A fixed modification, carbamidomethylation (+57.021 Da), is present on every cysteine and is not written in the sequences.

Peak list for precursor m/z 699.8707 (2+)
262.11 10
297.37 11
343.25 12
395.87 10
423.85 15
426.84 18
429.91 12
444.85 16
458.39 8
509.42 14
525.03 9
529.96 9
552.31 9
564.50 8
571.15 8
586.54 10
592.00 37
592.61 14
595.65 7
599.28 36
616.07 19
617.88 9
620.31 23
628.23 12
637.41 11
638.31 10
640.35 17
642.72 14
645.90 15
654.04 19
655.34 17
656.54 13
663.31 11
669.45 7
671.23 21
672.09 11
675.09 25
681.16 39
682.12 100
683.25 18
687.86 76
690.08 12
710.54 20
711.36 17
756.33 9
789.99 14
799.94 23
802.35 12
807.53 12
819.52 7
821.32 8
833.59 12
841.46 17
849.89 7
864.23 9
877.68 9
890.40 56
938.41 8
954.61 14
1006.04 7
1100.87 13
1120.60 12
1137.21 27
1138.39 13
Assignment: (pyro)-QMSDLLEPQKVK
Match probability: 90%
Precursor mass error: +3.1 ppm; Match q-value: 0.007; Order not fixed by the main ion series: Q1-D4, P8-K12
Annotation:
599.28 y5
671.23 b6
672.09 b6 isotope
841.46 y7
954.61 y8

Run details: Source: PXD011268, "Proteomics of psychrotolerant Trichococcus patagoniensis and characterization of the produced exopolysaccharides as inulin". Sample origin: Trichococcus patagoniensis. Conditions of this sample: strain: DSM 18806T; material: cells; treatment: growth at 30 °C; extract: French press lysate, in-gel tryptic digest; fraction: gel slice b. The enzyme used for digestion was trypsin. The instrument was LTQ Orbitrap, and the fragmentation method was CID. Fragment masses are of low resolution, good to about 0.5 m/z.